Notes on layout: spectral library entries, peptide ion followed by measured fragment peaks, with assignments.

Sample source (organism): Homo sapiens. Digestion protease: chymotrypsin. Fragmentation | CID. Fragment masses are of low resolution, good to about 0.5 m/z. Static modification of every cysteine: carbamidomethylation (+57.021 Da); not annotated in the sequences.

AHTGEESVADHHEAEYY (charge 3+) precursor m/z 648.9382
m_z 209.1; h 6; annotation b2
m_z 310.2; h 2
m_z 345.2; h 18; annotation y2
m_z 346.2; h 2
m_z 457.3; h 2
m_z 474.6; h 4
m_z 491.3; h 2
m_z 525.3; h 2
m_z 526.3; h 2
m_z 528.4; h 13
m_z 534.4; h 17; annotation b15³⁺
m_z 544.3; h 4
m_z 558.5; h 2
m_z 567.8; h 4
m_z 573.4; h 15
m_z 574.4; h 8
m_z 576.9; h 4
m_z 579.4; h 22
m_z 582.7; h 58
m_z 583.5; h 5
m_z 588.7; h 58; annotation b16³⁺
m_z 594.9; h 2
m_z 604.2; h 2
m_z 605.3; h 2
m_z 613.4; h 5
m_z 619.4; h 2
m_z 625.4; h 10; annotation b6
m_z 627.6; h 6
m_z 628.3; h 2
m_z 631.4; h 8
m_z 633.9; h 4
m_z 637.2; h 30
m_z 639.7; h 5
m_z 640.4; h 2
m_z 643.0; h 11
m_z 691.9; h 3
m_z 696.8; h 3
m_z 701.0; h 6; annotation b13²⁺
m_z 719.1; h 2
m_z 727.7; h 10; annotation b14-H2O²⁺
m_z 736.5; h 16; annotation b14²⁺
m_z 764.4; h 3
m_z 765.5; h 2
m_z 767.2; h 2
m_z 778.4; h 13
m_z 783.1; h 7
m_z 792.0; h 54; annotation b15-H2O²⁺
m_z 793.3; h 4
m_z 801.1; h 100; annotation b15²⁺
m_z 802.1; h 4
m_z 811.4; h 2
m_z 818.5; h 18; annotation y14²⁺
m_z 860.0; h 13; annotation y15-H2O²⁺
m_z 864.6; h 6; annotation b9-H2O
m_z 869.0; h 76; annotation y15²⁺
m_z 870.1; h 3
m_z 873.6; h 43; annotation b16-H2O²⁺
m_z 874.9; h 2
m_z 882.6; h 76; annotation b16²⁺ or b9
m_z 891.6; h 2
m_z 917.5; h 2
m_z 979.5; h 2
m_z 997.4; h 4; annotation b10
m_z 998.5; h 2; annotation b10 M+1
Confidence in the match: 0.99

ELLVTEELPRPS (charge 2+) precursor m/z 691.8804
m_z 356.2; h 6; annotation b3
m_z 378.2; h 41
m_z 379.2; h 7
m_z 455.4; h 11
m_z 456.3; h 100; annotation y4
m_z 457.3; h 11; annotation y4 M+1
m_z 491.3; h 7
m_z 548.5; h 8
m_z 556.3; h 6; annotation b5
m_z 561.5; h 10
m_z 569.4; h 19; annotation y5
m_z 570.6; h 11
m_z 590.7; h 6
m_z 600.8; h 10
m_z 609.6; h 7
m_z 617.6; h 6
m_z 625.2; h 7
m_z 626.2; h 7
m_z 630.3; h 14
m_z 631.5; h 6
m_z 633.2; h 10
m_z 648.2; h 7
m_z 654.4; h 6
m_z 667.5; h 11; annotation b6-H2O
m_z 668.4; h 6
m_z 669.8; h 8
m_z 673.5; h 8
m_z 674.2; h 17
m_z 675.4; h 10
m_z 676.6; h 8
m_z 677.5; h 7
m_z 679.4; h 9
m_z 680.3; h 16; annotation y6-H2O
m_z 682.9; h 45; annotation parent-H2O²⁺
m_z 685.6; h 8
m_z 698.4; h 8; annotation y6
m_z 796.4; h 10; annotation b7-H2O
m_z 811.6; h 9
m_z 812.4; h 6
m_z 814.4; h 15; annotation b7
m_z 815.5; h 7; annotation b7 M+1
m_z 827.4; h 14; annotation y7
m_z 834.7; h 15
m_z 835.6; h 8
m_z 841.6; h 8
m_z 854.6; h 6
m_z 866.8; h 7
m_z 878.1; h 14
m_z 895.6; h 7
m_z 905.7; h 6
m_z 906.7; h 12
m_z 907.5; h 18
m_z 908.4; h 7
m_z 909.5; h 27; annotation b8-H2O
m_z 910.4; h 9
m_z 922.8; h 8
m_z 927.5; h 68; annotation b8
m_z 928.5; h 58; annotation y8
m_z 929.5; h 12; annotation y8 M+1
m_z 940.2; h 15
m_z 946.3; h 12
m_z 1027.5; h 14; annotation y9
m_z 1122.5; h 9
m_z 1180.6; h 11; annotation b10
Confidence in the match: 0.99

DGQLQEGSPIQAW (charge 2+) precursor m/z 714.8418
m_z 511.4; h 12
m_z 567.9; h 30
m_z 586.0; h 100
m_z 612.8; h 17
m_z 614.3; h 28; annotation y5
m_z 624.3; h 18
m_z 640.5; h 13
m_z 642.8; h 21
m_z 648.4; h 11
m_z 649.7; h 11
m_z 654.3; h 15; annotation b6-NH3
m_z 656.3; h 10
m_z 661.6; h 72
m_z 662.6; h 11
m_z 665.1; h 12
m_z 670.5; h 10
m_z 671.2; h 15; annotation b6
m_z 672.2; h 16
m_z 678.6; h 14
m_z 683.4; h 11; annotation y6-H2O
m_z 685.9; h 12
m_z 688.5; h 11
m_z 689.6; h 12
m_z 692.6; h 13
m_z 694.8; h 15
m_z 697.1; h 64
m_z 698.2; h 17
m_z 699.2; h 24
m_z 700.3; h 19
m_z 701.4; h 14
m_z 702.8; h 19
m_z 703.8; h 11
m_z 705.7; h 47; annotation parent-H2O²⁺
m_z 706.3; h 12
m_z 758.4; h 11; annotation y7
m_z 775.6; h 16
m_z 800.2; h 14
m_z 812.9; h 13
m_z 815.3; h 20; annotation b8
m_z 823.4; h 11
m_z 824.3; h 11
m_z 828.1; h 11
m_z 832.5; h 10
m_z 846.4; h 10
m_z 855.0; h 12
m_z 855.9; h 13
m_z 856.7; h 15
m_z 858.9; h 11
m_z 866.2; h 12
m_z 871.5; h 13
m_z 872.4; h 11
m_z 874.5; h 10
m_z 876.4; h 10
m_z 881.5; h 16
m_z 884.3; h 20
m_z 886.5; h 11
m_z 887.4; h 20; annotation y8
m_z 892.3; h 33
m_z 909.4; h 10
m_z 912.3; h 14; annotation b9
m_z 969.8; h 12
m_z 1015.4; h 10; annotation y9
m_z 1025.5; h 15; annotation b10
m_z 1224.6; h 15; annotation b12
Confidence in the match: 0.99

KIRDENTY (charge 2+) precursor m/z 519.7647
m_z 173.1; h 7
m_z 283.2; h 9; annotation y2
m_z 370.4; h 11; annotation a3
m_z 378.6; h 9
m_z 386.5; h 7
m_z 387.3; h 7
m_z 398.1; h 14; annotation b3
m_z 399.0; h 13
m_z 406.6; h 8
m_z 407.3; h 6
m_z 411.0; h 7
m_z 411.9; h 17
m_z 415.4; h 12
m_z 416.3; h 7
m_z 418.6; h 11
m_z 419.3; h 57
m_z 420.5; h 45
m_z 421.3; h 6
m_z 429.4; h 55; annotation b7²⁺
m_z 438.3; h 12
m_z 440.2; h 9
m_z 445.3; h 7
m_z 446.6; h 9
m_z 476.1; h 16
m_z 478.5; h 10
m_z 485.2; h 7; annotation a4
m_z 486.5; h 41
m_z 487.3; h 100
m_z 487.9; h 23
m_z 488.8; h 6
m_z 490.2; h 10
m_z 493.1; h 11
m_z 496.6; h 9
m_z 497.5; h 14
m_z 501.4; h 18
m_z 502.4; h 54
m_z 503.3; h 11
m_z 504.2; h 9
m_z 508.2; h 6; annotation y4-H2O
m_z 510.7; h 81; annotation parent-H2O²⁺
m_z 511.4; h 84
m_z 513.3; h 28; annotation b4
m_z 514.1; h 8; annotation b4 M+1
m_z 547.0; h 14
m_z 561.4; h 6
m_z 570.3; h 6
m_z 605.8; h 9
m_z 642.3; h 7; annotation b5
m_z 669.9; h 11
m_z 688.4; h 7
m_z 689.4; h 11
m_z 690.4; h 10
m_z 727.4; h 10
m_z 739.4; h 6; annotation b6-NH3
m_z 756.4; h 14; annotation b6
m_z 773.5; h 6
m_z 797.3; h 11; annotation y6
m_z 836.5; h 8
m_z 837.5; h 24
m_z 838.5; h 9
m_z 840.5; h 7; annotation b7-NH3
m_z 857.4; h 6; annotation b7
m_z 891.5; h 13
m_z 910.5; h 14; annotation y7
Confidence in the match: 0.99

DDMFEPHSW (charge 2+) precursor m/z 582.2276
m_z 231.0; h 6; annotation b2
m_z 355.2; h 6
m_z 356.3; h 7
m_z 362.1; h 26; annotation b3
m_z 429.2; h 6; annotation y3
m_z 434.2; h 17
m_z 435.1; h 14
m_z 467.3; h 21; annotation y7²⁺
m_z 481.3; h 8
m_z 489.4; h 13
m_z 491.2; h 7; annotation b4-H2O
m_z 509.2; h 32; annotation b4
m_z 516.0; h 14
m_z 517.0; h 6
m_z 526.3; h 75; annotation y4
m_z 527.3; h 19; annotation y4 M+1
m_z 530.0; h 6
m_z 535.9; h 7
m_z 538.2; h 8
m_z 539.1; h 7
m_z 544.0; h 11
m_z 548.4; h 13
m_z 549.9; h 6
m_z 550.9; h 8
m_z 555.4; h 15
m_z 556.3; h 5
m_z 558.6; h 5
m_z 559.6; h 7
m_z 563.3; h 11
m_z 564.2; h 28
m_z 565.3; h 8
m_z 567.3; h 7
m_z 570.2; h 17
m_z 572.6; h 11
m_z 573.4; h 60; annotation parent-H2O²⁺
m_z 600.2; h 6
m_z 620.2; h 7; annotation b5-H2O
m_z 637.4; h 8
m_z 638.3; h 47; annotation b5
m_z 639.3; h 10; annotation b5 M+1
m_z 646.6; h 16
m_z 655.5; h 100; annotation y5
m_z 656.3; h 24; annotation y5 M+1
m_z 662.4; h 9
m_z 669.6; h 6
m_z 676.2; h 25
m_z 677.4; h 8
m_z 695.3; h 8
m_z 714.5; h 16
m_z 715.4; h 6
m_z 732.6; h 20
m_z 733.7; h 17
m_z 734.5; h 8
m_z 742.8; h 9
m_z 757.1; h 9
m_z 780.6; h 7
m_z 790.3; h 24
m_z 791.2; h 16
m_z 802.3; h 60; annotation y6
m_z 803.3; h 20; annotation y6 M+1
m_z 806.6; h 22
m_z 807.5; h 14
m_z 933.3; h 12; annotation y7
m_z 959.4; h 5; annotation b8
Confidence in the match: 0.99